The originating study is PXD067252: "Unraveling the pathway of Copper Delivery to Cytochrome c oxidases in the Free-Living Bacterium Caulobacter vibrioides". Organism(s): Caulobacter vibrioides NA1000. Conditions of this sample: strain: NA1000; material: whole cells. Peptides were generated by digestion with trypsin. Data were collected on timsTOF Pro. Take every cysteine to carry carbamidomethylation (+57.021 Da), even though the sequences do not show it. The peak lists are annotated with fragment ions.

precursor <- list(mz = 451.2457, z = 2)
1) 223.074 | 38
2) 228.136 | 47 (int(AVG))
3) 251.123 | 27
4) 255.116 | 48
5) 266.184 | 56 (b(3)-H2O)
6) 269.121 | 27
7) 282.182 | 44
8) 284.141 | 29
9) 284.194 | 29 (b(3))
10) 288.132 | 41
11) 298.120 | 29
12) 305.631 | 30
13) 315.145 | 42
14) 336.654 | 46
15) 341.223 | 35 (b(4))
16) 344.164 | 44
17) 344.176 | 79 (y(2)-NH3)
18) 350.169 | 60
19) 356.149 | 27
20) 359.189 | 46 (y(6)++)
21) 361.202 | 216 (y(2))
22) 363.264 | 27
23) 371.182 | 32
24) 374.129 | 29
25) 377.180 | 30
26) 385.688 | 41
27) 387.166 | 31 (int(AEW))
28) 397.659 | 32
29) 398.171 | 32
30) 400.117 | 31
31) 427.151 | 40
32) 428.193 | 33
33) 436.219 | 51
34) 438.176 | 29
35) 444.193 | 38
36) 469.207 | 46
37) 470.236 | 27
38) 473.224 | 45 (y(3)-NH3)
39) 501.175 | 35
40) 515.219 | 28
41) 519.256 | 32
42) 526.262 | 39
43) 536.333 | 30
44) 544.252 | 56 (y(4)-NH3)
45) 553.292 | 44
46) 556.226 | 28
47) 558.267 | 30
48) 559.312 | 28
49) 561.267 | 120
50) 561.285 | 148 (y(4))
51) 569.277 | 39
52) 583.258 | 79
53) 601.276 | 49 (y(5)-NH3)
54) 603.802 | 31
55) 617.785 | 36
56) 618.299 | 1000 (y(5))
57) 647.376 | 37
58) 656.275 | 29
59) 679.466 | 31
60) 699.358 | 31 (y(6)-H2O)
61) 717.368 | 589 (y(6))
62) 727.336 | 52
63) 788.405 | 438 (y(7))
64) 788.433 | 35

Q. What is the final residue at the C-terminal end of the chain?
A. Residue: arginine (R).

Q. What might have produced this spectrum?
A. LAVGAEWR
Confidence in the match: 98%
Could also be: none close

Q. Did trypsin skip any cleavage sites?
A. There are none.

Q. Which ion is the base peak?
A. The ion at m/z 618.299 is y(5), corresponding to the last 5 residues (GAEWR), charge 1+.